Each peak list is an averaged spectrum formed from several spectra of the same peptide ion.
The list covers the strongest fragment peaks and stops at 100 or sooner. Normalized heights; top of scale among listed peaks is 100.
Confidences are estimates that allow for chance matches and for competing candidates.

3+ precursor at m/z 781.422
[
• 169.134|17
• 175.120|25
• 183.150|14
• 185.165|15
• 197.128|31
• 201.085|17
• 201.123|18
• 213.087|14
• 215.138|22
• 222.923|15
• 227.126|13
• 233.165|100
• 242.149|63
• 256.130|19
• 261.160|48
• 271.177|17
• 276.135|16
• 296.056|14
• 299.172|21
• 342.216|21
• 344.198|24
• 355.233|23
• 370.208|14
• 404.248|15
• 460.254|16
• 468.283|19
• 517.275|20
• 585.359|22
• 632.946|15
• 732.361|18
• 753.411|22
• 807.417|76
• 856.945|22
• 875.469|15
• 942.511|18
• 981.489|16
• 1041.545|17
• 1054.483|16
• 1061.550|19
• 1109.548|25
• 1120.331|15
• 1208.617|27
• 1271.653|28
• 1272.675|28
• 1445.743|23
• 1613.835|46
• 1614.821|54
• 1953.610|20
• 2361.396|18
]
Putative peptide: LFAGAGIVPASSPLGEWRETGVK (prob. 0.90)
Mods: none | Source protein: Isochorismate synthase EntC (entC, P0AEJ2) | Residues: 358-380
Fragment assignments: a2+ 233.17; int(AGI) 242.15; int(PAS) 256.13; b2+ 261.16; int(FAG) 276.14; int(GAGI) 299.17; y4+ 404.25; b5+ 460.25; b6+ 517.28; y15++ 807.42; y16++ 856.95; y7+ 875.47; y21++ 1041.55; y9+ 1061.55; y11+ 1271.65; y11+ isotope 1272.68; y13+ 1445.74; y15+ 1613.84; y15+ isotope 1614.82

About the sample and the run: Sampled organism(s): Escherichia coli. For these spectra the fragmentation method was HCD.